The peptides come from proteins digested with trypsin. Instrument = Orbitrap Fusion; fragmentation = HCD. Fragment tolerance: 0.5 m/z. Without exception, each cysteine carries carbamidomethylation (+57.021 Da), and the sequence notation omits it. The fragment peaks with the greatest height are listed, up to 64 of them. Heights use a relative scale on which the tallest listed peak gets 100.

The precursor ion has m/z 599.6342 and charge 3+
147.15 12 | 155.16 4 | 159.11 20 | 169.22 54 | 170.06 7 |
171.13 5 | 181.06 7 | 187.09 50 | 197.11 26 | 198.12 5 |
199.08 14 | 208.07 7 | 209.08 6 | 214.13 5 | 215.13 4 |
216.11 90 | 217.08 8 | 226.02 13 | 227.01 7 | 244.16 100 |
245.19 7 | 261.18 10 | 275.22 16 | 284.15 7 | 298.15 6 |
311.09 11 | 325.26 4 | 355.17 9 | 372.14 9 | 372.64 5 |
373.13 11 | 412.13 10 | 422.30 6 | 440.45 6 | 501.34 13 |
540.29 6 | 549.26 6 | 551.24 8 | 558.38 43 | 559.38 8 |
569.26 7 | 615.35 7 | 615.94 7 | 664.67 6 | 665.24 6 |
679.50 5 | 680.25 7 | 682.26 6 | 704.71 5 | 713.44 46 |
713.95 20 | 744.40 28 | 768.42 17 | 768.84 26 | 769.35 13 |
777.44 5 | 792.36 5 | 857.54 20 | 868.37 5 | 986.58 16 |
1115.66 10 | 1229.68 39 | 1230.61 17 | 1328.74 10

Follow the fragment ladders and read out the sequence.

Precursor: m/z 599.6342; charge: 3+; neutral mass: 1795.881 Da.

y series, read from the C-terminus, beginning at water plus a proton (19.018):
y1 147.15: +128.13 = K/Q
y2 275.22: +128.07 = K/Q
y4 501.34: +226.12 = maybe E + P, or L/I + L/I; order not shown
y5 558.38: +57.04 = G
y6 744.40: +186.02 = W
y7 857.54: +113.14 = L/I
y8 986.58: +129.04 = E
y9 1115.66: +129.08 = E
y10 1229.68: +114.02 = N
y11 1328.74: +99.06 = V
The whole peptide (MH+) lies 468.15 above the last y ion, matching residues left unassigned

b series read N-terminus first; origin at a proton (1.007):
b2 244.16: +243.15 = maybe D + K/Q, or E + N, or G + W, or R + S; order not shown
b3 372.14: +127.98 = K/Q
b 682.26: +310.12 = maybe F + Y, or M(+15.99) + Y; order not shown

Joining the ladders at b 372.14 and y 1328.74: 97.02 = P

What the steps support is <243.15>(K/Q)PVNEELWG<226.12>(K/Q)(K/Q); they leave the rest open. L stands for leucine or isoleucine, which have the same mass.

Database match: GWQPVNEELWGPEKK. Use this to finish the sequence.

- GW: calculated 243.101, observed 243.15
- PE: calculated 226.095, observed 226.12
Peptide mass: 1795.889 Da (calculated).

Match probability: 0.98
Ions assigned: 147.15 (y1); 159.11 (immonium W); 216.11 (a2); 244.16 (b2); 275.22 (y2); 355.17 (b3-NH3); 372.14 (b3); 501.34 (y4); 551.24 (b5-NH3); 558.38 (y5); 559.38 (y5 M+1); 615.35 (y10++); 682.26 (b6); 713.44 (y12++); 744.40 (y6); 768.42 (y13-H2O++); 777.44 (y13++); 857.54 (y7); 986.58 (y8); 1115.66 (y9); 1229.68 (y10); 1230.61 (y10 M+1); 1328.74 (y11)